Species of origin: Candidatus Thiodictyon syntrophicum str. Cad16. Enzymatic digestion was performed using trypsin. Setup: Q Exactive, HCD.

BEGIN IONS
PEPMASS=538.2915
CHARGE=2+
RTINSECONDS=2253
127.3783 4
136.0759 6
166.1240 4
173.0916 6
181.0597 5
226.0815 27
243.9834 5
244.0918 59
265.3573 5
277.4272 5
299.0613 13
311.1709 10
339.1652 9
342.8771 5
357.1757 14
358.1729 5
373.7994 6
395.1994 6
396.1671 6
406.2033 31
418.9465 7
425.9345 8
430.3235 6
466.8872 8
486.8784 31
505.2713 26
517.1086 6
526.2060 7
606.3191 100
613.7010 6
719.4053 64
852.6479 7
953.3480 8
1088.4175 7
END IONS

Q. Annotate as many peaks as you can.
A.
406.2033,y(4)+
505.2713,y(5)+ +V
606.3191,y(6)+ +T
719.4053,y(7)+ +L
244.0918,b(2)+ +EN
357.1757,b(3)+ +I
226.0815,b(2)-H2O+
339.1652,b(3)-H2O+

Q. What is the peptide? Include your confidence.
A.
* ENILTVSGSR - 99%

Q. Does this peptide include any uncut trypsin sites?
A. No.

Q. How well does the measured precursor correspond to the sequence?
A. Against the calculated m/z of 538.2907, the error is +1.4 ppm.